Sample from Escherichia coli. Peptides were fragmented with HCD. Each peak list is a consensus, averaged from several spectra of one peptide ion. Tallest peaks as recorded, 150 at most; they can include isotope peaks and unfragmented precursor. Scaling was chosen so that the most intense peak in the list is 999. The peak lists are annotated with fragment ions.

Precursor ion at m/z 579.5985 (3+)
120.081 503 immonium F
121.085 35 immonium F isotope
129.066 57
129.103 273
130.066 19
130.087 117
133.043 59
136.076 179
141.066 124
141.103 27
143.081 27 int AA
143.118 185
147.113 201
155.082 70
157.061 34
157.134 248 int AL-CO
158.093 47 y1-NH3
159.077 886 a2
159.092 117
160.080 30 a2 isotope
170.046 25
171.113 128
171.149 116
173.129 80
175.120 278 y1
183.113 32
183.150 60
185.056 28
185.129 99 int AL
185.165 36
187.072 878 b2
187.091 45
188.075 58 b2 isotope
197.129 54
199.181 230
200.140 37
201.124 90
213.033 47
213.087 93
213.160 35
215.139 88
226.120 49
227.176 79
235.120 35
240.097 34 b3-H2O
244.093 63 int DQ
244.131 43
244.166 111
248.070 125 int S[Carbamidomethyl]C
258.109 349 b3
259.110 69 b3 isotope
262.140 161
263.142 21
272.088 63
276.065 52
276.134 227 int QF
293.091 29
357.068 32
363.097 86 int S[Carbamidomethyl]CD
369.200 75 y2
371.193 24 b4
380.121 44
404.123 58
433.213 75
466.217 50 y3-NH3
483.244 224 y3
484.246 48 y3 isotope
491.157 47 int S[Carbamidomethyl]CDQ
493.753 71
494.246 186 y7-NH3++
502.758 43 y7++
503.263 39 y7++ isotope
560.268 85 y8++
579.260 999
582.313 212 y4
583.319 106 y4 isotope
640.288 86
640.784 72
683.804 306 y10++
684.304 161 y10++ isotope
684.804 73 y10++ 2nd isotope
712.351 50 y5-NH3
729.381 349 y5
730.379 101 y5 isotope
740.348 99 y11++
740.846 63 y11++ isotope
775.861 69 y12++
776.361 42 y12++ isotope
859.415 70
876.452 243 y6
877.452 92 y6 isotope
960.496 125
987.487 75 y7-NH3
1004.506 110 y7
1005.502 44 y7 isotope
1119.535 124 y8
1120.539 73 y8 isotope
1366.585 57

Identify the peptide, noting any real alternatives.
DAALS[Carbamidomethyl]CDQFFVNH[Carbamidomethyl]R - 99%